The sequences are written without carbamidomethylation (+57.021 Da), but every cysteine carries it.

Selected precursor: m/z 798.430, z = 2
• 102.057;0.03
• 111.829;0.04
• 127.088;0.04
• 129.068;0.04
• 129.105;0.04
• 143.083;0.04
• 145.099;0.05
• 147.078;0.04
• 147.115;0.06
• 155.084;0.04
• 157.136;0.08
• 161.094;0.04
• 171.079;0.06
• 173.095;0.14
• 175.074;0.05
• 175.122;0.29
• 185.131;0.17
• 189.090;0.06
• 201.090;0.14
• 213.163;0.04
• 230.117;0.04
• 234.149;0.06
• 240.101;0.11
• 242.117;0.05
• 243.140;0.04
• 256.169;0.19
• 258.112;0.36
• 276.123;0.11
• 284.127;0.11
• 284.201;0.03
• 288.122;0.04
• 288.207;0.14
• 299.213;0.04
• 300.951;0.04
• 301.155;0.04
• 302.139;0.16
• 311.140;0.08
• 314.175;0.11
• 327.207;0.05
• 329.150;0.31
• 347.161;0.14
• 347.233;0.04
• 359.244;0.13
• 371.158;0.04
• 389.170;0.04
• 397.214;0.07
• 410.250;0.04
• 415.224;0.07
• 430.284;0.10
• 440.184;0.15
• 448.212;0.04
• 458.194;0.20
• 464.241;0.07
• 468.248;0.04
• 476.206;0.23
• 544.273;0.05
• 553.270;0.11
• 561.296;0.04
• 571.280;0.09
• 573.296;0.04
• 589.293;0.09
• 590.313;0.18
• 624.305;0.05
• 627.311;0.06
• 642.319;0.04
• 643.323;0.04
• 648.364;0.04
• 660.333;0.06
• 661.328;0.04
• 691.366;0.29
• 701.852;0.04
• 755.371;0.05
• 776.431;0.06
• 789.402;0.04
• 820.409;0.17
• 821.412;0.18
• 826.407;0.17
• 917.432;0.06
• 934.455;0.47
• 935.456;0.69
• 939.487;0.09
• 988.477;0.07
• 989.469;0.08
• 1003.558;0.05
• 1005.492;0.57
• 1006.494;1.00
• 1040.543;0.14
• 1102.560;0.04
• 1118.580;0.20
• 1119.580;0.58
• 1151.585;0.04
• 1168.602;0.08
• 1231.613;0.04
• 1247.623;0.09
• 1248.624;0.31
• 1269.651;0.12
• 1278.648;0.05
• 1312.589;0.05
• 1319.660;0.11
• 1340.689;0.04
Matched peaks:
* 147.12 = y1 +K
* 464.24 = y4 +TTD
* 627.31 = y5 +Y
* 755.37 = y6 +Q
* 826.41 = y7 +A
* 939.49 = y8 +I
* 1040.54 = y9 +T
* 1168.60 = y10 +Q
* 1269.65 = y11 +T
* 1340.69 = y12 +A
* 185.13 = b2 +LA
* 256.17 = b3 +A
* 327.21 = b4 +A
* 129.11 = y1-H2O
* 1151.59 = y10-NH3
* 410.25 = b5-H2O
* 157.14 = a2
* 299.21 = a4
Candidate sequences:
  LAAATQTIAQYTTDK (confidence 0.90)
Modified residues: none
Chemical formula: C69H114N18O25
Calculated mass: 1594.8203 Da
Explained intensity: 13%
Backbone bonds with an ion: 11 of 14
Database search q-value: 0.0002
Organism: Brochothrix thermosphacta
Neutral mass: 1594.845 Da
Order not shown by the fragments: L1-A2, T12-D14
Likely interfering peptide: SSTAELANETCAAIR, charge 2, m/z 797.39; its peaks: b2 175.07, y1 175.12, b3 276.12, y2 288.21, b4 347.16, y3 359.24, y4 430.28, b5 476.21, b6 589.29, y5 590.31, b7 660.33, y6 691.37, y7 820.41, y8 934.46, y9 1005.49, y10 1118.58, y11 1247.62

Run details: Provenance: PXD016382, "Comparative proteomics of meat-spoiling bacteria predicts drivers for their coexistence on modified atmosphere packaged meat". Recorded for this sample: material: bacterial cells; medium: meat simulation medium; time: exponential growth phase. Enzymatic digestion was performed using trypsin. Recorded with HCD fragmentation (instrument: Q Exactive HF-X).